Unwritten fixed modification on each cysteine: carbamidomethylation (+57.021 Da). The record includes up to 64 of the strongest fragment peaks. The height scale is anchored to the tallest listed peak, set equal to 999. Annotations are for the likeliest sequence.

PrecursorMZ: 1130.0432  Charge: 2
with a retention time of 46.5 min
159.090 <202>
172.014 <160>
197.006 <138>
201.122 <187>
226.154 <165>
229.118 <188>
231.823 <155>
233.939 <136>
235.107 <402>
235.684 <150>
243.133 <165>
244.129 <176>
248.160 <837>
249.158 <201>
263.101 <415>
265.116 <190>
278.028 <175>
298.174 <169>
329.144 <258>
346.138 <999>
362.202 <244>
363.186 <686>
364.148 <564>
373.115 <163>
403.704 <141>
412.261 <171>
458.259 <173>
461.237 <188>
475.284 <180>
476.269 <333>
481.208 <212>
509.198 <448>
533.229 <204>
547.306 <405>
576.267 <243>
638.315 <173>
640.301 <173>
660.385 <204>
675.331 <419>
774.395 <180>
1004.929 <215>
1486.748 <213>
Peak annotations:
- 346.138: b3-H2O
- 248.160: y2
- 363.186: y3
- 364.148: b3
- 509.198: b4-H2O
- 263.101: b2
- 547.306: y5
- 235.107: a2
- 476.269: y4
- 329.144: internal DNV
- 1486.748: y13-H2O
- 660.385: y6
- 265.116: internal TY
- 229.118: internal ID
- 201.122: internal ID-CO
- 458.259: y4-H2O
- 640.301: b5
- 243.133: internal EL
Proposed sequence: DFTYIDNVIQM(ox)NELAIN(deam)TK - 90%
Modified residues: oxidation on M11 and deamidation on N17
Monoisotopic mass: 2258.0777 Da
Bonds covered: 8 of 18
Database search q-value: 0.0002
Source protein: NAD-dependent epimerase/dehydratase (Fjoh_0359, A5FN21)
Residues: 219-237
Neutral mass: 2258.072 Da

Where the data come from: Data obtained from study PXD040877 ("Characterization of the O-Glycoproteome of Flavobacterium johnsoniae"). Sample species: Flavobacterium johnsoniae UW101. Experimental condition: strain: UW101; material: soluble fraction; extract: SDS-PAGE gel bands, trypsin digest. Digested with trypsin. Data acquired on Orbitrap Fusion Lumos.